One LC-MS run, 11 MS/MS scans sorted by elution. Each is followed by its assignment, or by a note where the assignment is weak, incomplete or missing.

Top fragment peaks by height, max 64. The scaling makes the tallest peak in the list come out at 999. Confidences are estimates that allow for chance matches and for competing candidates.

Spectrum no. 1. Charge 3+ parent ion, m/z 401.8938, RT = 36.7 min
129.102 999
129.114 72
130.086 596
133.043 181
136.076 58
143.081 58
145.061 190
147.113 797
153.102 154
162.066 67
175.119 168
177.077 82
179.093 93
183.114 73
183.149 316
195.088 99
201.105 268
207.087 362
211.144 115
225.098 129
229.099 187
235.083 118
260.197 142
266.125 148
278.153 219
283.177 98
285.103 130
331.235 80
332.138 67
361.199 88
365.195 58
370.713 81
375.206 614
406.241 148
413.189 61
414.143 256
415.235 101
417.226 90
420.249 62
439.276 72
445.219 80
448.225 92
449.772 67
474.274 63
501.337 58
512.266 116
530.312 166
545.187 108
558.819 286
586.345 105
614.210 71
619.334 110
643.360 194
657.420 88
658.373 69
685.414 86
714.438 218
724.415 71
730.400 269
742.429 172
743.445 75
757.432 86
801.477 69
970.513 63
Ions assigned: 147.113 -> y1 | 278.153 -> y2 | 375.206 -> y3 | 474.274 -> y4 | 530.312 -> y9²⁺ | 558.819 -> y10²⁺ | 145.061 -> b2 | 448.225 -> b4 | 730.400 -> b7 | 415.235 -> b8²⁺ | 129.102 -> y1-H2O | 130.086 -> y1-NH3 | 283.177 -> internal-PGK | 361.199 -> internal-GFR | 439.276 -> internal-RPGK | 129.114 -> Imm-R
Putative peptide: SGFRPGKVPMK
Estimated confidence: 0.99
Also possible: none found

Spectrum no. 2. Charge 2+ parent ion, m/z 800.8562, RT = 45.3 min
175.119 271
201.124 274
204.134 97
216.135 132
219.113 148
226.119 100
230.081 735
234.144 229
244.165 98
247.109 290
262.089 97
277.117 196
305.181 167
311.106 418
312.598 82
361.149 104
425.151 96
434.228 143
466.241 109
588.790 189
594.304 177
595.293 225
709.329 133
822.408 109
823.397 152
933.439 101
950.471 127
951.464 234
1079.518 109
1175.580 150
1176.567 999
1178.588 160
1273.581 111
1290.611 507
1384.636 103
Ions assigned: 175.119 -> y1 | 466.241 -> y3 | 594.304 -> y4 | 709.329 -> y5 | 822.408 -> y6 | 950.471 -> y7 | 1079.518 -> y8 | 1176.567 -> y9 | 588.790 -> y9²⁺ | 1290.611 -> y10 | 311.106 -> b2 | 425.151 -> b3 | 933.439 -> y7-NH3 | 1273.581 -> y10-NH3 | 247.109 -> b2-CH4SO | 361.149 -> b3-CH4SO
Putative peptide: YM[Oxidation]NPQ[Deamidated]QLDQYQR
Estimated confidence: 0.85
Also possible: YM[Oxidation]NPQQ[Deamidated]LDQYQR (confidence 0.15)
The peaks do not settle the modification site.

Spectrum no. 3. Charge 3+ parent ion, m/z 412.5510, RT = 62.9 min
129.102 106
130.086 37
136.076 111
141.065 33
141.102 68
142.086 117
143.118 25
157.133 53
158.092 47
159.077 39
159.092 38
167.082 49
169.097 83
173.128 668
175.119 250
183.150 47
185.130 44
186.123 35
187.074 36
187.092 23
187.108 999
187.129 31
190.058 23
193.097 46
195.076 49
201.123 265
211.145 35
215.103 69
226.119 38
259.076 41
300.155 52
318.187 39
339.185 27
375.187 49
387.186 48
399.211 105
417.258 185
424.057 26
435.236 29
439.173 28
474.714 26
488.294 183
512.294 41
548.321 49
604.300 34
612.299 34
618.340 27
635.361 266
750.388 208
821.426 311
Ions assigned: 175.119 -> y1 | 417.258 -> y3 | 488.294 -> y4 | 635.361 -> y5 | 318.187 -> y5²⁺ | 750.388 -> y6 | 821.426 -> y7 | 215.103 -> b2 | 158.092 -> y1-NH3 | 618.340 -> y5-NH3 | 187.108 -> a2 | 157.133 -> internal-LA-CO | 173.128 -> internal-SL-CO | 185.130 -> internal-LA | 201.123 -> internal-SL | 300.155 -> internal-LAD | 387.186 -> internal-SLAD
Putative peptide: DVSLADFAGK[Carbamidomethyl]R
Estimated confidence: 0.75
Also possible: other (confidence 0.25)

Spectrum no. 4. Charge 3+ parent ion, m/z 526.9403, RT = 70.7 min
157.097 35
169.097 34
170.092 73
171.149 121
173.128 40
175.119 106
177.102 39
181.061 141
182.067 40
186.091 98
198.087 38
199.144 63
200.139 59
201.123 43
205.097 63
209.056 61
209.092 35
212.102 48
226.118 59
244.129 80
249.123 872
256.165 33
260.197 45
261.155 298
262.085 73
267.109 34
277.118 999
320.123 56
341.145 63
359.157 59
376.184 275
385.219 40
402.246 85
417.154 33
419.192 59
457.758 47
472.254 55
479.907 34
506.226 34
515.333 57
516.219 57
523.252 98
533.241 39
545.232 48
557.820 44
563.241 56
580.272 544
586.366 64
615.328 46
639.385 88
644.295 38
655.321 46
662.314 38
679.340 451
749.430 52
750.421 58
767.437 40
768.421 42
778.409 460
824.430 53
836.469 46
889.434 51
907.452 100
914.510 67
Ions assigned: 175.119 -> y1 | 402.246 -> y4 | 515.333 -> y5 | 586.366 -> y6 | 749.430 -> y7 | 836.469 -> y8 | 417.154 -> b3 | 516.219 -> b4 | 385.219 -> y4-NH3
Putative peptide: QC[Carbamidomethyl]QVQVSYAIGVAR
Estimated confidence: 0.90
Also possible: none found

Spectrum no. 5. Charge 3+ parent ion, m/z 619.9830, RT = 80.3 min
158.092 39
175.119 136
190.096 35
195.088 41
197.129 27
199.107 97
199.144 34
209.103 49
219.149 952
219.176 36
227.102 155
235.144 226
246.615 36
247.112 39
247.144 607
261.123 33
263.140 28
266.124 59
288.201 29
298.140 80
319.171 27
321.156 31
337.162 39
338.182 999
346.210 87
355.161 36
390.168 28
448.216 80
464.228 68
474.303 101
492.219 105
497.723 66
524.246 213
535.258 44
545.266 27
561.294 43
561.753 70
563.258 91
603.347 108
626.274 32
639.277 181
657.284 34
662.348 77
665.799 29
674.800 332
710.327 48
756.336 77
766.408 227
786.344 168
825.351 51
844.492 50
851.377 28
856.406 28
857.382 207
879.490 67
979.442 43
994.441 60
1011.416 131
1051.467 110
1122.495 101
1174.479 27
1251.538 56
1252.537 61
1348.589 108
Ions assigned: 175.119 -> y1 | 288.201 -> y2 | 474.303 -> y4 | 603.347 -> y5 | 766.408 -> y6 | 879.490 -> y7 | 851.377 -> b8 | 979.442 -> b9 | 158.092 -> y1-NH3 | 856.406 -> y15-H2O²⁺ | 199.107 -> b2-NH3
Putative peptide: KSNN[Deamidated]FTTGQIYESVIR
Estimated confidence: 0.40
Also possible: KSN[Deamidated]NFTTGQIYESVIR (confidence 0.30); other (confidence 0.30)
The peaks do not settle the modification site.

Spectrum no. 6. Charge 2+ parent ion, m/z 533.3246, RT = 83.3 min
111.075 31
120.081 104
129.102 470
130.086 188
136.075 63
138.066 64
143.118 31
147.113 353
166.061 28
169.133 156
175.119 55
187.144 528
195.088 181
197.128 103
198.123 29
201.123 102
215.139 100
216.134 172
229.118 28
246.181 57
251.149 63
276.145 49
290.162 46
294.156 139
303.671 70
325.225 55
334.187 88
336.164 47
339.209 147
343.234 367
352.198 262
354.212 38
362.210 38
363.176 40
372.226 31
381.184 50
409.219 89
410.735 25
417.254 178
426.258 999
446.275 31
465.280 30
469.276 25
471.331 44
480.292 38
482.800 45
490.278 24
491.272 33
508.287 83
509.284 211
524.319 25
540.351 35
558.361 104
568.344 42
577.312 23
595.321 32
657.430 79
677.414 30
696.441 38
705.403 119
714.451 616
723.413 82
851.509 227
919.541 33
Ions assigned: 147.113 -> y1 | 246.181 -> y2 | 343.234 -> y3 | 471.331 -> y4 | 558.361 -> y5 | 657.430 -> y6 | 714.451 -> y7 | 851.509 -> y8 | 426.258 -> y8²⁺ | 482.800 -> y9²⁺ | 215.139 -> b2 | 352.198 -> b3 | 409.219 -> b4 | 508.287 -> b5 | 595.321 -> b6 | 723.413 -> b7 | 362.210 -> b7²⁺ | 410.735 -> b8²⁺ | 919.541 -> b9 | 129.102 -> y1-H2O | 130.086 -> y1-NH3 | 325.225 -> y3-H2O | 540.351 -> y5-H2O | 696.441 -> y7-H2O | 417.254 -> y8-H2O²⁺ | 197.128 -> b2-H2O | 334.187 -> b3-H2O | 490.278 -> b5-H2O | 577.312 -> b6-H2O | 705.403 -> b7-H2O | 187.144 -> a2 | 480.292 -> a5 | 524.319 -> precursor-H2O²⁺ | 195.088 -> internal-HG | 198.123 -> internal-SK-H2O | 216.134 -> internal-SK | 251.149 -> internal-LH | 294.156 -> internal-HGV | 372.226 -> internal-GVSK
Putative peptide: TLHGVSKPVK
Estimated confidence: 0.99
Also possible: none found

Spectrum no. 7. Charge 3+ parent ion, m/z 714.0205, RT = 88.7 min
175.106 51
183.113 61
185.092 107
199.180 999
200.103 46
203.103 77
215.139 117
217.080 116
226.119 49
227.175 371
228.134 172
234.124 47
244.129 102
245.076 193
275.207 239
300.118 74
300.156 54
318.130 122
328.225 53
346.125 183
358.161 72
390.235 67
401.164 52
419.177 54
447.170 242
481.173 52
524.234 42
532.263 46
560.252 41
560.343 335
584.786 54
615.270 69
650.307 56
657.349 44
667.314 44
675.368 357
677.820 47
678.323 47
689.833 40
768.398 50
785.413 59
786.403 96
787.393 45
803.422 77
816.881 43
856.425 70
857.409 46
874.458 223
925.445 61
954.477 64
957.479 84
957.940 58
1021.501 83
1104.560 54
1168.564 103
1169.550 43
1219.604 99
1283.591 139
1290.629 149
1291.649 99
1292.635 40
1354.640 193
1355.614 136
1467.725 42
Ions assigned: 275.207 -> y2 | 390.235 -> y3 | 560.343 -> y5 | 675.368 -> y6 | 803.422 -> y7 | 874.458 -> y8 | 1021.501 -> y9 | 1168.564 -> y10 | 584.786 -> y10²⁺ | 1283.591 -> y11 | 1354.640 -> y12 | 677.820 -> y12²⁺ | 1467.725 -> y13 | 227.175 -> b2 | 328.225 -> b3 | 657.349 -> y6-H2O | 785.413 -> y7-H2O | 786.403 -> y7-NH3 | 1219.604 -> y11-CH4SO | 1290.629 -> y12-CH4SO | 954.477 -> b9-H2O | 199.180 -> a2 | 175.106 -> internal-TT-CO | 185.092 -> internal-TT-H2O | 200.103 -> internal-AQ | 203.103 -> internal-TT | 215.139 -> internal-LT | 217.080 -> internal-TD | 244.129 -> internal-DK | 245.076 -> internal-DE | 300.118 -> internal-TTD-H2O | 300.156 -> internal-IAD | 318.130 -> internal-TTD | 346.125 -> internal-TDE | 358.161 -> internal-DEI | 401.164 -> internal-N[Deamidated]GID | 447.170 -> internal-TTDE | 481.173 -> internal-ADFM[Oxidation] | 678.323 -> y12²⁺+i
Putative peptide: LLTTDEIADFM[Oxidation]AQN[Deamidated]GIDKK
Estimated confidence: 0.99
Also possible: none found

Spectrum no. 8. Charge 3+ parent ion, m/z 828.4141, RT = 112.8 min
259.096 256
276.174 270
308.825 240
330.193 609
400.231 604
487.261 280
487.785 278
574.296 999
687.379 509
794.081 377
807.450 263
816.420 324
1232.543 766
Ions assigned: 400.231 -> y4 | 487.261 -> y5 | 574.296 -> y6 | 687.379 -> y7 | 816.420 -> y8 | 1232.543 -> y12 | 276.174 -> b2
Putative peptide: FKDYGTLTVLIN[Deamidated]GDEEISSPGAR
Estimated confidence: 0.90
Also possible: none found

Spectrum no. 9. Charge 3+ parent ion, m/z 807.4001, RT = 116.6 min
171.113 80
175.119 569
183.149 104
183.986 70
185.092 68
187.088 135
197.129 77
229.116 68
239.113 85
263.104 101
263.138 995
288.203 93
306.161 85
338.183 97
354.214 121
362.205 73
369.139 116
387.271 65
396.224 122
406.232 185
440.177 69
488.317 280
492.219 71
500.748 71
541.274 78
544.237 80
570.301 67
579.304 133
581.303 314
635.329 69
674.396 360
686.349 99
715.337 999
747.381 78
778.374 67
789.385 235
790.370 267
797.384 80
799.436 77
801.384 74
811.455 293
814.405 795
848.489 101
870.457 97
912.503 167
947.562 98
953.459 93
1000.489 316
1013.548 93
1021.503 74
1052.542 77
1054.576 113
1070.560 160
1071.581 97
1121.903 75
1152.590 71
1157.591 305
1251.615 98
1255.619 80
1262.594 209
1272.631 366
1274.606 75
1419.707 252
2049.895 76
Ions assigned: 175.119 -> y1 | 288.203 -> y2 | 387.271 -> y3 | 488.317 -> y4 | 674.396 -> y5 | 811.455 -> y6 | 406.232 -> y6²⁺ | 912.503 -> y7 | 1013.548 -> y8 | 1070.560 -> y9 | 1157.591 -> y10 | 579.304 -> y10²⁺ | 1272.631 -> y11 | 1419.707 -> y12 | 715.337 -> b6 | 814.405 -> b7 | 1000.489 -> b8 | 500.748 -> b8²⁺ | 1262.594 -> b10 | 570.301 -> y10-H2O²⁺ | 1255.619 -> y11-NH3 | 797.384 -> b7-NH3 | 801.384 -> precursor-NH3³⁺ | 229.116 -> internal-LD | 239.113 -> internal-TH | 263.104 -> internal-FD
Putative peptide: NRDTLDVWFDSGTTHWTVIR via the M+1 peak
Estimated confidence: 0.99
Also possible: none found

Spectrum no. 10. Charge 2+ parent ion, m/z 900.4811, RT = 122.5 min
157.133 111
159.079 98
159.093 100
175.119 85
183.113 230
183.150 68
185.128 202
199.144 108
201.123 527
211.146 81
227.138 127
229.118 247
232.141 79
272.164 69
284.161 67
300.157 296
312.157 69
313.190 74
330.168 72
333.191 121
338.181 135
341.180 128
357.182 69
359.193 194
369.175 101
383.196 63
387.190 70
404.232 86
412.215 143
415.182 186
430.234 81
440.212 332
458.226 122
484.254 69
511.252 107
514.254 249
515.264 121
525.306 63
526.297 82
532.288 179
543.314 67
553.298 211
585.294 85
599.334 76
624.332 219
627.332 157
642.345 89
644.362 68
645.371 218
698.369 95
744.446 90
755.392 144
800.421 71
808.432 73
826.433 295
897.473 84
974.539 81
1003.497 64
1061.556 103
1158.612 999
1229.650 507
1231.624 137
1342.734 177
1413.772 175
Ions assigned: 333.191 -> y2 | 404.232 -> y3 | 532.288 -> y4 | 645.371 -> y5 | 744.446 -> y6 | 974.539 -> y8 | 1061.556 -> y9 | 1158.612 -> y10 | 1229.650 -> y11 | 1342.734 -> y12 | 1413.772 -> y13 | 159.079 -> b2 | 387.190 -> b4 | 458.226 -> b5 | 642.345 -> b7 | 826.433 -> b9 | 515.264 -> y4-NH3 | 369.175 -> b4-H2O | 440.212 -> b5-H2O | 553.298 -> b6-H2O | 624.332 -> b7-H2O | 808.432 -> b9-H2O | 359.193 -> a4 | 157.133 -> internal-LA-CO | 185.128 -> internal-LA | 201.123 -> internal-N[Deamidated]L-CO | 229.118 -> internal-N[Deamidated]L | 300.157 -> internal-N[Deamidated]LA | 312.157 -> internal-TN[Deamidated]L-H2O | 313.190 -> internal-LQA | 330.168 -> internal-TN[Deamidated]L | 415.182 -> internal-PSTE | 514.254 -> internal-PSTEV | 627.332 -> internal-PSTEVL | 159.093 -> Imm-W
Putative peptide: GTN[Deamidated]LALAPSTEVLQAWK
Estimated confidence: 0.98
Also possible: none found

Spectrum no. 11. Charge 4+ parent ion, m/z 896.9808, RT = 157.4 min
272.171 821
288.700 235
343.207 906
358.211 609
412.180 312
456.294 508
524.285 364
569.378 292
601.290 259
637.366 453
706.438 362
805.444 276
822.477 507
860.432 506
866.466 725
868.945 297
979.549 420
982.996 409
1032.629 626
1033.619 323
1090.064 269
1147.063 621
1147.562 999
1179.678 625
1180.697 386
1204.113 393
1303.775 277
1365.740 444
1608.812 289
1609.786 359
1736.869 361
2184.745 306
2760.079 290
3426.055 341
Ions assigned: 272.171 -> y2 | 343.207 -> y3 | 456.294 -> y4 | 569.378 -> y5 | 706.438 -> y6 | 866.466 -> y7 | 979.549 -> y8 | 1608.812 -> y14 | 1736.869 -> y15 | 868.945 -> y15²⁺ | 982.996 -> y17²⁺ | 1147.063 -> y21²⁺ | 822.477 -> b8 | 1032.629 -> b10 | 1179.678 -> b11 | 860.432 -> y15-NH3²⁺ | 805.444 -> b8-NH3 | 358.211 -> internal-PLF | 524.285 -> internal-PALNQ | 637.366 -> internal-PALNQL | 1147.562 -> y21²⁺+i
Putative peptide: GKPALNQLPLFIN[Deamidated]GGVEVQDEGSQLLC[Carbamidomethyl]HLLAPR
Estimated confidence: 0.80
Also possible: GKPALNQLPLFINGGVEVQDEGSQLLC[Carbamidomethyl]HLLAPR via the M+1 peak (confidence 0.10)
Deamidation and a 13C precursor both add about 1 Da.

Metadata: Species of origin: Cupriavidus metallidurans CH34. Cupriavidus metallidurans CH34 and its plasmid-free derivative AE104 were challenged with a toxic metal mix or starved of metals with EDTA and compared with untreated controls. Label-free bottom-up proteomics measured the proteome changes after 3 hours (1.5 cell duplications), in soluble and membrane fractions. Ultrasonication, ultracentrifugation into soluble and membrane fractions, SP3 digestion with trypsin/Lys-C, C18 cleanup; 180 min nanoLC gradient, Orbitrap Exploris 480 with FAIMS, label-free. Conditions of this sample: medium: Tris-buffered mineral salt medium with sodium gluconate. The peptides come from proteins digested with trypsin. These are HCD spectra acquired on Orbitrap Exploris 480.